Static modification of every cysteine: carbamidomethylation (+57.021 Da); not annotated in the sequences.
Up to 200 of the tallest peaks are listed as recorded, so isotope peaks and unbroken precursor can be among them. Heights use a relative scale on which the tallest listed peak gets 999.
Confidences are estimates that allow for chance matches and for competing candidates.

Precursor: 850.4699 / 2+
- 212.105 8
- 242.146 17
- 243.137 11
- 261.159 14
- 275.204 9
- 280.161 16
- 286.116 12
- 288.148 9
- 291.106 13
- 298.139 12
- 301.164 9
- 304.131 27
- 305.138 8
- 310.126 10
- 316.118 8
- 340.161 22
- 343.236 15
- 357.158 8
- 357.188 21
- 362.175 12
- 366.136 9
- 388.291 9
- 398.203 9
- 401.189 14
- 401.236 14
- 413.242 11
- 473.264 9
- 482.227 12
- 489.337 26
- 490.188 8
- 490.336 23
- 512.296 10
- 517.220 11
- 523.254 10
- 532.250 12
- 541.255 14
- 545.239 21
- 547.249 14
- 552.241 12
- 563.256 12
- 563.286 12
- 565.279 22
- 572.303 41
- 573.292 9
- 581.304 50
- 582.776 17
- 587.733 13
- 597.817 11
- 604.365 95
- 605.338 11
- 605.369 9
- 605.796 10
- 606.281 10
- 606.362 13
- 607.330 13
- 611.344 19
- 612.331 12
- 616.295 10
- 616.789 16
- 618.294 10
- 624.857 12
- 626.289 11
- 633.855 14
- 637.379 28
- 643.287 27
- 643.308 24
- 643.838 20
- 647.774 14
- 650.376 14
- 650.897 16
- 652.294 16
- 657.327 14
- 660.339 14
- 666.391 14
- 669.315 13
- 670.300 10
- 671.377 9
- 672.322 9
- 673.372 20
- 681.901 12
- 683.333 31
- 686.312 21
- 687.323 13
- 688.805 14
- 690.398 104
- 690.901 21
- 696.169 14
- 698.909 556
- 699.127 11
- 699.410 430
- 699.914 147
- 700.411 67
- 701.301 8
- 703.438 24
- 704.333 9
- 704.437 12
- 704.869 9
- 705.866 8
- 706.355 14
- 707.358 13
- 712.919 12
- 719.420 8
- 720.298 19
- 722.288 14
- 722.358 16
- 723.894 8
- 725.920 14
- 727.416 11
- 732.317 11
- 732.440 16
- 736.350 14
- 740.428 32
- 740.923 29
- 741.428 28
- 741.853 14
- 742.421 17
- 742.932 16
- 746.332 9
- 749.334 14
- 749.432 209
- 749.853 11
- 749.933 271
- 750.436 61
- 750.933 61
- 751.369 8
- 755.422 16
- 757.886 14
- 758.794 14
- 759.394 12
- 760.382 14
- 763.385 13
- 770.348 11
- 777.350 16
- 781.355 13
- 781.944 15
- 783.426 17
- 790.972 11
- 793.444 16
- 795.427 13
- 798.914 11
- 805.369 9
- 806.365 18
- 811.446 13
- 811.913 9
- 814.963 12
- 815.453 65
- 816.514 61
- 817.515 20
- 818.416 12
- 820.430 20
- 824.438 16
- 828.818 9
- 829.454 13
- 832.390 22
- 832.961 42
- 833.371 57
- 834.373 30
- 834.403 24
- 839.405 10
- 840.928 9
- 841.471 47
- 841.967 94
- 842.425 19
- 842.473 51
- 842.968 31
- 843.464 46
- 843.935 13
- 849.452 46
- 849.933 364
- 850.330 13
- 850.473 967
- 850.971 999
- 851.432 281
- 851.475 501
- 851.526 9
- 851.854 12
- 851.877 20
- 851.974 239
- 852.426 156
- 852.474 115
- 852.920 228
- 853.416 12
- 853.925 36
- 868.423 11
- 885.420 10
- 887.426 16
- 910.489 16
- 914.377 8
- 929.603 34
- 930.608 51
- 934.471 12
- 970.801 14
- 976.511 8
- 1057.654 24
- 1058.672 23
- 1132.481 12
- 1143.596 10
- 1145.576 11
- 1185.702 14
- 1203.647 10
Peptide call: AMTPNQQLLVDTIKK [high, 99%]
Mods: none | Formula: C74H130N20O23S | Precursor mass error: -5.1 ppm | Matched intensity: 59% | Bond coverage: 13 of 14 | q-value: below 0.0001 | Neutral mass: 1698.925 Da
Peak annotations: y2 275.20 | y3 388.29 | y4 489.34 | y5 604.37 | y6 703.44 | y7 816.51 | y8 929.60 | y9 1057.65 | y10 1185.70 | y11++ 650.38 | y12++ 698.91 | y13++ 749.43 | y14++ 814.96 | b3 304.13 | b4 401.19 | b6 643.29 | y12-NH3++ 690.40 | y13-H2O++ 740.43 | b3-H2O 286.12 | parent-H2O++ 841.47 | parent-NH3++ 841.97 | parent++ 850.47 | internal PNQ 340.16 | internal PNQQL 581.30 | y5 13C 605.37 | y12-NH3++ 13C 690.90 | y12++ 13C 699.41 | y12++ 13C2 699.91 | y12++ 13C3 700.41 | y6 13C 704.44 | y13-H2O++ 13C 740.92 | y13-H2O++ 13C2 741.43 | y13++ 13C 749.93 | y13++ 13C2 750.44 | y13++ 13C3 750.93 | y7 13C 817.52 | parent-NH3++ 13C 842.47 | parent-NH3++ 13C2 842.97 | parent-NH3++ 13C3 843.46 | parent++ 13C 850.97 | parent++ 13C2 851.48

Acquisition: The sample was sourced from Flavobacterium sp. F52. Sample conditions: material: whole cells; medium: minimal A medium with glucose. enzyme=trypsin. Mass spectrometer used: Orbitrap Fusion.